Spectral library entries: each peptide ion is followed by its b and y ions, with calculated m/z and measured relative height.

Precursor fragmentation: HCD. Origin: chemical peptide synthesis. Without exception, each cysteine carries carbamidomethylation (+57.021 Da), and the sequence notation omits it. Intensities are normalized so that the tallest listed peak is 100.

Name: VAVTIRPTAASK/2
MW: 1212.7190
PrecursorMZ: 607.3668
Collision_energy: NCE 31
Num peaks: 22
147.113 61 y1
171.113 87 b2
234.145 66 y2
270.181 22 b3
305.182 19 y3
371.229 15 b4
376.219 7 y4
472.780 27 y9++
522.314 100 y10++
534.314 4 b11++
557.833 88 y11++
574.320 27 y6
640.414 25 b6
730.421 24 y7
838.515 8 b8
843.505 26 y8
909.552 23 b9
944.552 92 y9
980.589 69 b10
1043.621 55 y10
1067.621 48 b11
1114.658 23 y11

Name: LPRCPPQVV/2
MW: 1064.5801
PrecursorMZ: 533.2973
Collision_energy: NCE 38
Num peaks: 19
118.086 9 y1
211.144 3 b2
217.155 21 y2
264.142 16 b4++
312.668 61 b5++
345.213 2 y3
361.194 15 b6++
367.245 12 b3
425.224 21 b7++
442.266 2 y4
474.758 1 b8++
527.276 56 b4
539.319 6 y5
624.329 10 b5
721.381 6 b6
849.440 100 b7
855.451 6 y7
948.508 5 b8
952.503 12 y8

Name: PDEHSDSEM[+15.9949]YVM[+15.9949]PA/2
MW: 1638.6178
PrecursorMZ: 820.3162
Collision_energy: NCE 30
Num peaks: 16
187.108 100 y2
334.143 37 y3
449.165 2 b8++
479.188 5 b4
522.682 36 b9++
566.221 2 b5
604.214 34 b10++
653.748 11 b11++
681.247 8 b6
727.266 6 b12++
768.279 3 b7
897.322 8 b8
1044.357 16 b9
1207.421 20 b10
1306.489 17 b11
1453.525 13 b12